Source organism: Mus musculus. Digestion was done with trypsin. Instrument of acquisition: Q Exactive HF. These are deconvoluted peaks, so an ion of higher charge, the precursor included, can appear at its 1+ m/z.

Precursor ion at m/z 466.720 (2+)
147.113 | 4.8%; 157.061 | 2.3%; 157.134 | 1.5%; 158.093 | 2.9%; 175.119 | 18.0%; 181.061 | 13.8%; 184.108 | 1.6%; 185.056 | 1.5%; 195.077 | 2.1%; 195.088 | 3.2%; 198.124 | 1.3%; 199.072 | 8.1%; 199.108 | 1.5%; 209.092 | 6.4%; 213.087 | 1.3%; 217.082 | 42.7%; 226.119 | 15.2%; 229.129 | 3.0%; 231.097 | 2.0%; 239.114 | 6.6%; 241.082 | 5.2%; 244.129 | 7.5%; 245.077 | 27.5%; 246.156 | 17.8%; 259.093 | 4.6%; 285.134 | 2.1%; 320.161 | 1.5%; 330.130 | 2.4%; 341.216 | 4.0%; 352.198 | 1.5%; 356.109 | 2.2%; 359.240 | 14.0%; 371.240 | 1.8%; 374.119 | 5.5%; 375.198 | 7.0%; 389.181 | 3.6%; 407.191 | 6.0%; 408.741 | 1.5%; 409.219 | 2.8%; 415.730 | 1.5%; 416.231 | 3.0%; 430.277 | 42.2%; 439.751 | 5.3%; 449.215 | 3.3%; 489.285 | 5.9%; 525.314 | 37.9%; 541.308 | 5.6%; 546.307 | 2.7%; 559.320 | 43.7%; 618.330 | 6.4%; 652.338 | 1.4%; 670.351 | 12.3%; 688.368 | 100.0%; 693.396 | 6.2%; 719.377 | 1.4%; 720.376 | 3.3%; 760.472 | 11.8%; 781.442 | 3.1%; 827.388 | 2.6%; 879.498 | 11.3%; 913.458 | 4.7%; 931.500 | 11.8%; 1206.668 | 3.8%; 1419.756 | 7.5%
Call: DEEEALAR - secure
PTMs: none
Monoisotopic mass: 931.4247 Da
Bond coverage: 6 of 7
Neutral mass: 931.425 Da
Stretches of unproven order: D1-E2
Fragment assignments:
158.093	y1-NH3
175.119	y1
217.082	a2
229.129	y2-NH3
231.097	internal EE-CO
241.082	internal EE-H2O
245.077	b2
246.156	y2
259.093	internal EE
330.130	internal EEA
356.109	b3-H2O
359.240	y3
374.119	b3
430.277	y4
541.308	y5-H2O
559.320	y5
670.351	y6-H2O
688.368	y6